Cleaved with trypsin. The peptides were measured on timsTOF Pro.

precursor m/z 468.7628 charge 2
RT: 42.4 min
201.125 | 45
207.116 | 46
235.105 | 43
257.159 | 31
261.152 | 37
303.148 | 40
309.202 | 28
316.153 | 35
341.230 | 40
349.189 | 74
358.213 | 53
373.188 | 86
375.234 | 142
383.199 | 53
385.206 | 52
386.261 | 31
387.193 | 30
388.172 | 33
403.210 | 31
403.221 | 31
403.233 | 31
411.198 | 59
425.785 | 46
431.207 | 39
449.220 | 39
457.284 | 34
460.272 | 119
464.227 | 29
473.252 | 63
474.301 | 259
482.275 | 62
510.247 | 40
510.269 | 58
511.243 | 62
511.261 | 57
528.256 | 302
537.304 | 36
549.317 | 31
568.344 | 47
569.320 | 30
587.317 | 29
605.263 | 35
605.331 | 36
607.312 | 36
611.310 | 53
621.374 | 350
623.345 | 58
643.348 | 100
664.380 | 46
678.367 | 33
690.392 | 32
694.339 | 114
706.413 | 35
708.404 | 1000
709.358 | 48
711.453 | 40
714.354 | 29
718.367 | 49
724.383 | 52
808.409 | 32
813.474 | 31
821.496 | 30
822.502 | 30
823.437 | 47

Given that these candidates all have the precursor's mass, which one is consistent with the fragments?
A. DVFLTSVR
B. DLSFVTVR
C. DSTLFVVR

B (DLSFVTVR).

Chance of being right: 0.99
Fragment matches: 201.13 = a(2); 257.16 = y(2)-NH3; 316.15 = b(3); 358.21 = y(3)-NH3; 375.23 = y(3); 457.28 = y(4)-NH3; 474.30 = y(4); 621.37 = y(5); 690.39 = y(6)-H2O; 708.40 = y(6); 821.50 = y(7); 822.50 = y(7)+i